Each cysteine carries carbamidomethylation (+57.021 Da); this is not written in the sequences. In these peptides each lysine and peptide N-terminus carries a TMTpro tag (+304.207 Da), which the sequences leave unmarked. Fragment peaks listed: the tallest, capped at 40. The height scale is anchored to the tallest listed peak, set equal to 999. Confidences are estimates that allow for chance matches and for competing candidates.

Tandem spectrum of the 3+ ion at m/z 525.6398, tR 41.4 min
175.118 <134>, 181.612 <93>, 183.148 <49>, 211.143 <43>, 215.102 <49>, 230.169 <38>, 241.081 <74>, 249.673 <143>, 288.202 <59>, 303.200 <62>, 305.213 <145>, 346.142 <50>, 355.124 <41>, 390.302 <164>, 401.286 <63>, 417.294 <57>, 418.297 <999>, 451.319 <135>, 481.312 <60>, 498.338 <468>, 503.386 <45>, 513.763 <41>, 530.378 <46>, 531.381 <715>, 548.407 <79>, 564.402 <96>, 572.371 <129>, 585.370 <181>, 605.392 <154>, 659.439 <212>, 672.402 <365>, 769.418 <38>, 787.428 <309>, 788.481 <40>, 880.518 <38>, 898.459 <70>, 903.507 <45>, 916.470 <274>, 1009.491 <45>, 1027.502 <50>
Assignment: LLQEDSSPLLR
How sure: very high
Elemental formula: C63[13C]7H120N16[15N]2O22; Error: -1.5 ppm; Intensity explained: 80%; Protein: Probable ATP-dependent RNA helicase DDX41 (DDX41, Q9UJV9); Protein positions: 283-293; Taxon: Homo sapiens
Interpreted peaks:
175.118 <134> <y1>, 181.612 <93> <?>, 183.148 <49> <int PL-CO>, 211.143 <43> <int PL>, 215.102 <49> <?>, 230.169 <38> <?>, 241.081 <74> <?>, 249.673 <143> <y4^2>, 288.202 <59> <y2>, 303.200 <62> <?>, 305.213 <145> <cleaved tag>, 346.142 <50> <?>, 355.124 <41> <?>, 390.302 <164> <a1>, 401.286 <63> <y3>, 417.294 <57> <?>, 418.297 <999> <b1>, 451.319 <135> <?>, 481.312 <60> <y4-NH3>, 498.338 <468> <y4>, 503.386 <45> <a2>, 513.763 <41> <y9-H2O^2>, 530.378 <46> <?>, 531.381 <715> <b2>, 548.407 <79> <?>, 564.402 <96> <?>, 572.371 <129> <?>, 585.370 <181> <y5>, 605.392 <154> <?>, 659.439 <212> <b3>, 672.402 <365> <y6>, 769.418 <38> <y7-H2O>, 787.428 <309> <y7>, 788.481 <40> <b4>, 880.518 <38> <?>, 898.459 <70> <y8-H2O>, 903.507 <45> <b5>, 916.470 <274> <y8>, 1009.491 <45> <?>, 1027.502 <50> <y9-NH3>

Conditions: Species sampled: Homo sapiens. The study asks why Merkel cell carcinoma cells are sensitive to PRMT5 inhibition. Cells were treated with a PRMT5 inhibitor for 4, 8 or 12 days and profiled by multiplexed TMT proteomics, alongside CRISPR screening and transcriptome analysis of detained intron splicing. Sample details: material: Merkel cell carcinoma cells. The enzyme used for digestion was trypsin. Note that the data were acquired on Orbitrap Eclipse with HCD fragmentation.